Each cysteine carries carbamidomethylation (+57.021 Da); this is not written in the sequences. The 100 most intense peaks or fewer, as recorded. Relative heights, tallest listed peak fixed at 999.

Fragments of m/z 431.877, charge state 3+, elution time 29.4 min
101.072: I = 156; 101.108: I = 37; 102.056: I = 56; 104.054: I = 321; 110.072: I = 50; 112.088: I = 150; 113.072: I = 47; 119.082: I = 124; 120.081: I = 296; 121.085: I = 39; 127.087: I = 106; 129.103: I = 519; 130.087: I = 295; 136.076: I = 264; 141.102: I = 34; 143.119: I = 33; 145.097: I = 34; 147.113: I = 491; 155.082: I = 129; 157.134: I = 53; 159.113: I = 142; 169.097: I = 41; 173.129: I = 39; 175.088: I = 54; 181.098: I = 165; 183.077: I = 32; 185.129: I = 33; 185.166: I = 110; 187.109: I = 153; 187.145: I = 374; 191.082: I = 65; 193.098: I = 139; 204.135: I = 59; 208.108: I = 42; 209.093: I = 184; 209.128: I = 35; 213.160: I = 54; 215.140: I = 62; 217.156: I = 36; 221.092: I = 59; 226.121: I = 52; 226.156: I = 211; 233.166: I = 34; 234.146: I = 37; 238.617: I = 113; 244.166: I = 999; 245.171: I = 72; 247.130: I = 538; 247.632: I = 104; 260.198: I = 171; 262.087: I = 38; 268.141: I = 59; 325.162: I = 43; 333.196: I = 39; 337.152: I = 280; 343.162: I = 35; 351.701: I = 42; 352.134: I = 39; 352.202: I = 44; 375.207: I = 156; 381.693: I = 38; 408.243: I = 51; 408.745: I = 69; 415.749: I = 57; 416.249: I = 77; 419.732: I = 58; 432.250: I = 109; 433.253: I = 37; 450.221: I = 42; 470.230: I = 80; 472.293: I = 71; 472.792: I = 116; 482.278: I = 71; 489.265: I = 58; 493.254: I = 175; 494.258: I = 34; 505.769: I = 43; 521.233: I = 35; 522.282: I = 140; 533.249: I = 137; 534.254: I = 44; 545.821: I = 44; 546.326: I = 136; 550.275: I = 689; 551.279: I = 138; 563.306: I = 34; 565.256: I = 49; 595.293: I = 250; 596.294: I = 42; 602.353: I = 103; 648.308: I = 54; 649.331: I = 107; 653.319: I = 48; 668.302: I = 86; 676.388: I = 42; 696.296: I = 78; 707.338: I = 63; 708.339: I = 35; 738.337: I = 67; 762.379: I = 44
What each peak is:
  147.113 y1
  244.166 y2
  375.207 y3
  595.293 y5
  470.230 y8^2
  129.103 y1-18
  130.087 y1-17
  226.156 y2-18
  209.093 b2-18
  337.152 b3-18
  493.254 b4-18
  247.130 b4-18^2
  550.275 b5-18
  738.337 b7-18
  565.256 b10-18^2
  102.056 a1
  193.098 int. GY-28
  221.092 int. GY
  226.121 int. PQ
  352.134 int. MGY
  101.072 immonium Q
  101.108 immonium K
  104.054 immonium M
  112.088 immonium R-17
  136.076 immonium Y
  245.171 y2+i
  247.632 b4-18^2+i
  494.258 b4-18+i
  551.279 b5-18+i
  596.294 y5+i
Best match: EPQRGMGYMPK
Confidence: very high
Modified residues: none
Formula: C55H88N16O16S2
From protein: Coronin-1C (CORO1C, Q9ULV4)
Measured neutral mass: 1292.609 Da

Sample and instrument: This sample is of Homo sapiens origin. Experimental condition: method: Q Exactive, LC-MS/MS. Proteins were cut into peptides with trypsin. Fragmentation used: HCD.